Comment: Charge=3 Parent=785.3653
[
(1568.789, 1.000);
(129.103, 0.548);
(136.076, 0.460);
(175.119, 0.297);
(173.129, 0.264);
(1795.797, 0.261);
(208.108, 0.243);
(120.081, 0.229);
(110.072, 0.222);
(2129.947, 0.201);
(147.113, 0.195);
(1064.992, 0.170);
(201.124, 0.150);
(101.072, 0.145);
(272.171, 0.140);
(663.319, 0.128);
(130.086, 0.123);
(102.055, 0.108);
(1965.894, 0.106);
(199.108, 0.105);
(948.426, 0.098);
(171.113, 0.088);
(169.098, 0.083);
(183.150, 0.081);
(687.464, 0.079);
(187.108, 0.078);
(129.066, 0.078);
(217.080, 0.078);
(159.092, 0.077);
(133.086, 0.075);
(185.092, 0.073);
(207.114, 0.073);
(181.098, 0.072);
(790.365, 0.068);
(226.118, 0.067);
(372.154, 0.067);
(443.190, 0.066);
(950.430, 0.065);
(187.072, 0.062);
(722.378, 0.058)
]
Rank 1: QPYAVSELAGHQTSAESWGTGR with a sodium ion in place of a proton (+21.982 Da); the site is not settled
How sure: possible, 40%
Measured neutral mass: 2353.074 Da
Matched peaks:
[
(1568.789, 1.000) "none";
(129.103, 0.548) "none";
(136.076, 0.460) "immonium Y";
(175.119, 0.297) "y1";
(173.129, 0.264) "none";
(1795.797, 0.261) "y17";
(208.108, 0.243) "b2-H2O";
(120.081, 0.229) "none";
(110.072, 0.222) "immonium H";
(2129.947, 0.201) "none";
(147.113, 0.195) "none";
(1064.992, 0.170) "y20²⁺";
(201.124, 0.150) "none";
(101.072, 0.145) "a1";
(272.171, 0.140) "none";
(663.319, 0.128) "y6";
(130.086, 0.123) "none";
(102.055, 0.108) "immonium E";
(1965.894, 0.106) "y19";
(199.108, 0.105) "none";
(948.426, 0.098) "none";
(171.113, 0.088) "none";
(169.098, 0.083) "none";
(183.150, 0.081) "none";
(687.464, 0.079) "none";
(187.108, 0.078) "none";
(129.066, 0.078) "none";
(217.080, 0.078) "none";
(159.092, 0.077) "immonium W";
(133.086, 0.075) "none";
(185.092, 0.073) "none";
(207.114, 0.073) "none";
(181.098, 0.072) "none";
(790.365, 0.068) "y15²⁺";
(226.118, 0.067) "b2";
(372.154, 0.067) "b3-NH3";
(443.190, 0.066) "y8²⁺";
(950.430, 0.065) "none";
(187.072, 0.062) "none";
(722.378, 0.058) "none"
]

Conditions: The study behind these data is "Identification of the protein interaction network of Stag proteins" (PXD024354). Sample source (organism): Homo sapiens. Experimental condition: strain: HCT116 RAD21-mAID-mClover OsTIR1; material: chromatin-bound protein immunoprecipitate. The proteins were cleaved with trypsin. Spectra from Q Exactive. Fragment peaks have been charge-reduced to 1+ wherever their charge could be determined.